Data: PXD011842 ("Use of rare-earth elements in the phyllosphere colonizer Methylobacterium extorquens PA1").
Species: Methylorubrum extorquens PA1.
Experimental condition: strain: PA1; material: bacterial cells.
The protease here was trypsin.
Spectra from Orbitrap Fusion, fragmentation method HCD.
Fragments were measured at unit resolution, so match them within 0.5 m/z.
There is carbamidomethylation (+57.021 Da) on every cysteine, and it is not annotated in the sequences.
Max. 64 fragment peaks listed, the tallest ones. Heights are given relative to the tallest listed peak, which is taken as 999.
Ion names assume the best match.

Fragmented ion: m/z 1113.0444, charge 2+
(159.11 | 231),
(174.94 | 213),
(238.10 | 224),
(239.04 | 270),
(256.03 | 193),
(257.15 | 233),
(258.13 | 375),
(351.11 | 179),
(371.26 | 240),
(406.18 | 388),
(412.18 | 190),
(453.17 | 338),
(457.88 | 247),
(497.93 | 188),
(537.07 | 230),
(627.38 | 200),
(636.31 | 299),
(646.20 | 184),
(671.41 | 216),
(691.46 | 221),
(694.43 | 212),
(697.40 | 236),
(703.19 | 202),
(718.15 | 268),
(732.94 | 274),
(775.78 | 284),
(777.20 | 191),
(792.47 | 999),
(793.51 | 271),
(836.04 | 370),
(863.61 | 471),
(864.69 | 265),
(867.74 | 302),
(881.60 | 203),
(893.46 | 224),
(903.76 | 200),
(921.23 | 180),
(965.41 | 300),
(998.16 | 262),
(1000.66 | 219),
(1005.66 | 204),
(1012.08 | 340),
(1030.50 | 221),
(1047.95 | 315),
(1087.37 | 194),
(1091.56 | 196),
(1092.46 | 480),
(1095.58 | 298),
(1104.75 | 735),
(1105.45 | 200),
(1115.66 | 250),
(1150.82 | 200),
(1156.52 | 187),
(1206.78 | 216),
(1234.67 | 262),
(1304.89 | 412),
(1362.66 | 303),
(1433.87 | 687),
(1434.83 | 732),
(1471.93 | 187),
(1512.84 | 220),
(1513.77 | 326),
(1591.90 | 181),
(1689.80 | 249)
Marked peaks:
m/z 406.18: y3
m/z 792.47: y7
m/z 793.51: y7 M+1
m/z 863.61: b7
m/z 864.69: b7 M+1
m/z 1234.67: y11
m/z 1304.89: b11
m/z 1362.66: y12
m/z 1433.87: b12
m/z 1434.83: b12 M+1
m/z 1512.84: b13-H2O
Matches:
#1 FMTVRVEQLEAEPSAMMQK (probable, 90%)
Elemental formula: C95H157N25O30S3; Calculated monoisotopic mass: 2224.0690 Da; Backbone bonds with an ion: 5 of 18; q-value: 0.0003; From protein: Small ribosomal subunit protein bS6 (rpsF, A9W8G4); Organism: Methylorubrum extorquens; Measured neutral mass: 2224.074 Da; Order not fixed by the main ion series: F1-E7, L9-A11, P13-M16, M17-K19